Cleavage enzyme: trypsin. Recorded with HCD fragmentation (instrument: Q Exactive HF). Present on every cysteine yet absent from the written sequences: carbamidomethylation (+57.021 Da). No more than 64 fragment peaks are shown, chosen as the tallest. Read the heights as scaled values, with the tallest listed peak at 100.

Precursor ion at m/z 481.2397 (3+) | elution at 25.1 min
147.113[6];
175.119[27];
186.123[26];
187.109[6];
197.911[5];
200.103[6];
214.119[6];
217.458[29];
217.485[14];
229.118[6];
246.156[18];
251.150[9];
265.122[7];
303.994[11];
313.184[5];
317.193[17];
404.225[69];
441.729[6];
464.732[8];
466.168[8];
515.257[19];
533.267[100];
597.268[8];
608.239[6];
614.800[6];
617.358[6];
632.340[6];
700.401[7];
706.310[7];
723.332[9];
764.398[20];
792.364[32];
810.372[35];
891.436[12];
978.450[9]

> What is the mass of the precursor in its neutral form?
1440.697 Da. Working: subtract the proton mass 1.00728 from the m/z, then multiply by 3.

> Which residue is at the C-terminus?
That is arginine (R).

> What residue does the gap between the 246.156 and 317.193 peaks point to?
The gap equals 71.037 and corresponds to alanine (A), which has a residue mass of 71.037.

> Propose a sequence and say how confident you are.
#1 NVIHGSDSVESAAR | 99%

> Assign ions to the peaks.
y1 (175.119) | a2 (186.123) | SV internal (187.109) | b2 (214.119) | VE internal (229.118) | y2 (246.156) | IH internal (251.150) | y3 (317.193) | y4 (404.225) | y5-H2O (515.257) | y5 (533.267) | y12^2 (614.800) | y6 (632.340) | b7-NH3 (706.310) | b8-H2O (792.364) | b8 (810.372) | b9-H2O (891.436) | y10 (978.450)

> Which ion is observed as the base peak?
The m/z 533.267 peak is y5, meaning the last 5 residues (ESAAR), charge 1+.

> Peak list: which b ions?
b2 and b8.

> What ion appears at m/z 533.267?
m/z 533.267 represents y5, namely the last 5 residues (ESAAR), charge 1+.